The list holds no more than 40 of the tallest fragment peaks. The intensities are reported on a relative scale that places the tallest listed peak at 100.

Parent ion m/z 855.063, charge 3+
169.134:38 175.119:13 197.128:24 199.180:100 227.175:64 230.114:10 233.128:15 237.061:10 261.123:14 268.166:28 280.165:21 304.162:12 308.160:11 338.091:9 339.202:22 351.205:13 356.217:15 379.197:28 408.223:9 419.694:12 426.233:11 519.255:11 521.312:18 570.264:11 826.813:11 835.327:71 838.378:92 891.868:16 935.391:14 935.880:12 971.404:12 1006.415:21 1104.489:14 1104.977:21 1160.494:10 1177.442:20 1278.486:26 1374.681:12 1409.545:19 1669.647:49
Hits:
* LIEPVAASLPYM(+15.99)TC(+57.02)PGNHEERY (85%)
Modified residues: oxidation on M12 and carbamidomethylation on C14
Formula: C112H171N29O36S2
Calculated mass: 2562.1883 Da
Share of listed intensity explained: 62%
Measured neutral mass: 2562.167 Da
Order taken from the database: P4-V5, P10-Y11, M12-Y22
Peak labels:
199.180	a2
835.327	y13^2
227.175	b2
1669.647	y13
169.134	PV-CO internal
268.166	PVA internal
197.128	PV internal
339.202	PVAA internal
1104.977	b20-NH3^2
1006.415	y17^2
1409.545	y11
891.868	y14^2
356.217	b3
233.128	PY-CO internal
935.391	y15^2
261.123	PY internal
1104.489	y19^2
426.233	PVAAS internal
826.813	y13-NH3^2
230.114	AAS internal
1160.494	y20-NH3^2

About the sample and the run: Species sampled: Homo sapiens. Fragmented by HCD.